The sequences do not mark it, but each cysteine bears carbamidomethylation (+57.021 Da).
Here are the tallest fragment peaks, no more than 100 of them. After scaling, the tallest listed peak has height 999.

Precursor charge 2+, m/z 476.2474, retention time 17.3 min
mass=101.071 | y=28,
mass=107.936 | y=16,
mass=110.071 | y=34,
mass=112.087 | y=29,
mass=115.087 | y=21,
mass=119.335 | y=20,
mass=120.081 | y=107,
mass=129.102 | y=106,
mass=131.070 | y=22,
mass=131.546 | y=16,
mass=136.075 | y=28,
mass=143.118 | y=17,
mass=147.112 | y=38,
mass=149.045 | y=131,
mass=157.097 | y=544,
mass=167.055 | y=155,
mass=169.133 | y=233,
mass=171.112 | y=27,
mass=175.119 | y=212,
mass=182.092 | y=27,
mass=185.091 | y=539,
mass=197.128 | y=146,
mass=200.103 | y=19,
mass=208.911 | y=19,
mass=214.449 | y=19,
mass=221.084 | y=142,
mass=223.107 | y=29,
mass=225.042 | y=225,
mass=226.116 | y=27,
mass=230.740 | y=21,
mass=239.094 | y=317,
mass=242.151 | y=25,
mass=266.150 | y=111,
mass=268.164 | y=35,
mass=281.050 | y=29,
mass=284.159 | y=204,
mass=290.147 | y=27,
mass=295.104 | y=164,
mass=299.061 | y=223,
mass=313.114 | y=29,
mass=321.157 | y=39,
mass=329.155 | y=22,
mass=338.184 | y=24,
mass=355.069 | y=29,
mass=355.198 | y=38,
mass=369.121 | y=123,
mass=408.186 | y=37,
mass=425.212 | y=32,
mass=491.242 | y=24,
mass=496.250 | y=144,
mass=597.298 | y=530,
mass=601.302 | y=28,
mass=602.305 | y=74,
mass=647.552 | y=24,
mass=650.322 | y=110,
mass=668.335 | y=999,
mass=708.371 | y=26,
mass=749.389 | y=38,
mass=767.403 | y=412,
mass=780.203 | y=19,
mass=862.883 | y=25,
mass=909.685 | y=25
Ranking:
* SPVATASYR | very high, 99%
Modified residues: none
Precursor mass error: -2.0 ppm
Explained intensity: 65%
Bond coverage: 7 of 8
Order not shown by the fragments: S1-P2
Peaks accounted for: y6 = 668.335, a2 = 157.097, b2 = 185.091, y5 = 597.298, y7 = 767.403, PV-CO internal = 169.133, y1 = 175.119, b3 = 284.159, PV internal = 197.128, y4 = 496.250, b3-H2O = 266.150, y6-H2O = 650.322, y2-NH3 = 321.157, b4 = 355.198, y7-H2O = 749.389, y3-NH3 = 408.186, PVA internal = 268.164, y3 = 425.212, imm(R-NH3) = 112.087, imm(Y) = 136.075, y5-H2O^2 = 290.147, VA internal = 171.112, y2 = 338.184, VA-CO internal = 143.118

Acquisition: The analysed material came from Homo sapiens. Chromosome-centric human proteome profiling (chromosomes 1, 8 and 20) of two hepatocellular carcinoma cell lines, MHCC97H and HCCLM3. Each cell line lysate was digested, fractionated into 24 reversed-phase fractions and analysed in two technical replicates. Conditions of this sample: run type: fraction series; strain: MHCC97H; material: cells; health: hepatocellular carcinoma; method: Q Exactive, data-dependent LC-MS/MS. Precursor fragmentation: HCD.